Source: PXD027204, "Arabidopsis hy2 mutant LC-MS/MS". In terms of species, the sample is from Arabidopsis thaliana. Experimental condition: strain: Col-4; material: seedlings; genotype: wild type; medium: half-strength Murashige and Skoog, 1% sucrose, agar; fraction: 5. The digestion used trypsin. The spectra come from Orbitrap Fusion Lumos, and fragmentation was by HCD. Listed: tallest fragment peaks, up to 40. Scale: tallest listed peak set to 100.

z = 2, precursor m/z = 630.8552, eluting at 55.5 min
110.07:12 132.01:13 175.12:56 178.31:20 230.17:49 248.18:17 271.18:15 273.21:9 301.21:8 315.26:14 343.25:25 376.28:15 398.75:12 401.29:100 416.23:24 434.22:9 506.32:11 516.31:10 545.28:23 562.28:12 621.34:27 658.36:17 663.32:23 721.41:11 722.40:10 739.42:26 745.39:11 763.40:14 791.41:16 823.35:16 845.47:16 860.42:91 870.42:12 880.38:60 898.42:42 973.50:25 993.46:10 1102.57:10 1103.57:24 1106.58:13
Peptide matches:
1. (tmt)-ADEISN(deam)IIR (prob. 0.99)
PTMs: a TMT 6/10/11-plex tag on the N-terminus and deamidation on N6 | Molecular formula: C51[13C]4H94N13[15N]O19 | Precursor mass error: +2.7 ppm | Intensity explained: 49% | Backbone bonds with an ion: 8 of 8 | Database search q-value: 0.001 | Source protein: ATP synthase subunit alpha, chloroplastic (atpA, P56757) | Protein's organism: Arabidopsis thaliana
Assignments:
110.07 12 none
132.01 13 none
175.12 56 y1
178.31 20 none
230.17 49 whole tag
248.18 17 none
271.18 15 y2-NH3
273.21 9 a1
301.21 8 b1
315.26 14 none
343.25 25 none
376.28 15 none
398.75 12 none
401.29 100 y3
416.23 24 b2
434.22 9 none
506.32 11 none
516.31 10 y4
545.28 23 b3
562.28 12 none
621.34 27 none
658.36 17 b4
663.32 23 none
721.41 11 none
722.40 10 none
739.42 26 none
745.39 11 b5
763.40 14 none
791.41 16 none
823.35 16 none
845.47 16 y7
860.42 91 b6
870.42 12 none
880.38 60 none
898.42 42 none
973.50 25 b7
993.46 10 none
1102.57 10 none
1103.57 24 none
1106.58 13 none